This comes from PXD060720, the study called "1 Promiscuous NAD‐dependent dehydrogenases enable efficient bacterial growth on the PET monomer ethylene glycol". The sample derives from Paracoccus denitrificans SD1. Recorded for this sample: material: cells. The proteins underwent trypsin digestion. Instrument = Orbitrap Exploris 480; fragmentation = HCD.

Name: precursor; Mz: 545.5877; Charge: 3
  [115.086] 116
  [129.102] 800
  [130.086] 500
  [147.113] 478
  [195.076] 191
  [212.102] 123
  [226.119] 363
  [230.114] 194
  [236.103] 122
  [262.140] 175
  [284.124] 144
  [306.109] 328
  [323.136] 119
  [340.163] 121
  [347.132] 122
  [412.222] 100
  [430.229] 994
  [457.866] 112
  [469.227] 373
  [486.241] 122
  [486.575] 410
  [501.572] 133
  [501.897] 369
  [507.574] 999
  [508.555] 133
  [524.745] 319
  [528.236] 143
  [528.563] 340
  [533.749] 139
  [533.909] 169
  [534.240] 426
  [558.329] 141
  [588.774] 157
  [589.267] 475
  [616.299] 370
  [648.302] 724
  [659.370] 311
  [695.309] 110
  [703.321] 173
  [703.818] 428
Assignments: 147.113 -> y1 +K, 262.140 -> y2 +D, 430.229 -> y4 +PA, 558.329 -> y5 +K, 659.370 -> y6 +T, 469.227 -> y8 2+ +M[Oxidation]M, 533.749 -> y9 2+ +E, 648.302 -> y11 2+ +TQ, 507.574 -> y13 3+ +PQ, 212.102 -> b2 +NP, 340.163 -> b3 +Q, 129.102 -> y1-H2O, 130.086 -> y1-NH3, 412.222 -> y4-H2O, 524.745 -> y9-H2O 2+, 588.774 -> y10-H2O 2+, 589.267 -> y10-NH3 2+, 616.299 -> y11-CH4SO 2+, 703.321 -> y12-H2O 2+, 703.818 -> y12-NH3 2+, 195.076 -> b2-NH3, 323.136 -> b3-NH3, 226.119 -> int(PQ), 230.114 -> int(QT), 284.124 -> int(PAD)
Call: NPQTQEM[Oxidation]MTKPADK
Estimated confidence: low
Other possibilities: NPQTQEMM[Oxidation]TKPADK [low]
The site of the modification is ambiguous.
Taxon: Paracoccus denitrificans